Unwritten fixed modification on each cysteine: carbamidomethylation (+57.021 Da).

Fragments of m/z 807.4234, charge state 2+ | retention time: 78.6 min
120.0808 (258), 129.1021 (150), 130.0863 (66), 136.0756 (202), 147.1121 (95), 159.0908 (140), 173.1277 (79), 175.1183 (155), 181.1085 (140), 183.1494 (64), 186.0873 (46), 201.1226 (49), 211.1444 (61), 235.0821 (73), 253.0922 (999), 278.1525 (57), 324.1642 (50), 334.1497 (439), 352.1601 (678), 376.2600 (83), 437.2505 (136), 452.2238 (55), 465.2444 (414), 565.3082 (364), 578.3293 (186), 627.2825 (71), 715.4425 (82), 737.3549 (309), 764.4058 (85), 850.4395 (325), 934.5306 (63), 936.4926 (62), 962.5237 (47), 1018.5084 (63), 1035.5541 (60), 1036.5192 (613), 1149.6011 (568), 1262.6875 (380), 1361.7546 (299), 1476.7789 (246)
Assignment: HDVILWLGDLNYR
Probability correct: 99%
Modifications: none
Chemical formula: C75H112N20O20
Explained intensity: 82%
Backbone bonds with an ion: 10 of 12
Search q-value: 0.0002
Species: Mus musculus
Precursor neutral mass: 1612.832 Da
Stretches of unproven order: G8-D9, N11-Y12
Identified fragments:
175.12: y1
452.22: y3
565.31: y4
737.35: y6
850.44: y7
1036.52: y8
1149.60: y9
1262.69: y10
1361.75: y11
1476.78: y12
253.09: b2
352.16: b3
465.24: b4
578.33: b5
764.41: b6
1018.51: y8-H2O
235.08: b2-H2O
334.15: b3-H2O
324.16: a3
437.25: a4
136.08: imm(Y)
159.09: imm(W)

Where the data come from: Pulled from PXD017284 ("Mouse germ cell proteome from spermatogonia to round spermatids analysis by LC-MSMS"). organism=Mus musculus. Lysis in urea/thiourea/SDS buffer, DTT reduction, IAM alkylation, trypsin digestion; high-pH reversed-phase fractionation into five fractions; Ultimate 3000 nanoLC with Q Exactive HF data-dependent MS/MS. Experimental condition: material: male germ cells; fraction: fraction 4. Enzymatic digestion was performed using trypsin. The spectra come from Q Exactive HF, and fragmentation was by HCD.